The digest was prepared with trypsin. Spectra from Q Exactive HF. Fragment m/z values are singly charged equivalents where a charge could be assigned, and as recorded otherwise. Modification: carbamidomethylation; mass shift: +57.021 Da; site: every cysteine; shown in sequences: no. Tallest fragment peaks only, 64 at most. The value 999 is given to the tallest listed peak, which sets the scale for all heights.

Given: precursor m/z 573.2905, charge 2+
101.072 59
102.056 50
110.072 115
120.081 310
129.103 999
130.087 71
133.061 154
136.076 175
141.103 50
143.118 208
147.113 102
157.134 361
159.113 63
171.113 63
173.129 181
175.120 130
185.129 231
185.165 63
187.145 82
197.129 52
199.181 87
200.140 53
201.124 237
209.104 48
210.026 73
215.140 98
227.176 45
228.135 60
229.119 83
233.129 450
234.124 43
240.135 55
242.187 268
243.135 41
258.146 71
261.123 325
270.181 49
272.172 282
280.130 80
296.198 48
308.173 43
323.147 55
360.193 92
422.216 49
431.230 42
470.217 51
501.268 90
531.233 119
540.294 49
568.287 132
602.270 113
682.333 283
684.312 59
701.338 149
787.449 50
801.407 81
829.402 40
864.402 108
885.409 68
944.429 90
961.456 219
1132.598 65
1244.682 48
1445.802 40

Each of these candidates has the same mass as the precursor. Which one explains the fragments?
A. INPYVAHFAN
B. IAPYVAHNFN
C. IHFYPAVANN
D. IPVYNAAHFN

B
How many b and y ions match? 3 for A, 8 for B, 1 for C and 2 for D.

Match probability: 99%
Annotated peaks:
110.072 → imm H
120.081 → imm F
133.061 → y1
136.076 → imm Y
157.134 → a2
185.129 → b2
280.130 → y2
308.173 → int(VAH)
323.147 → int(AHN)
360.193 → int(PYV)
422.216 → int(VAHN)
431.230 → int(APYV)
470.217 → int(AHNF)
531.233 → y4
568.287 → int(PYVAH)
602.270 → y5
682.333 → int(PYVAHN)
684.312 → y6-NH3
701.338 → y6
864.402 → y7
944.429 → y8-NH3
961.456 → y8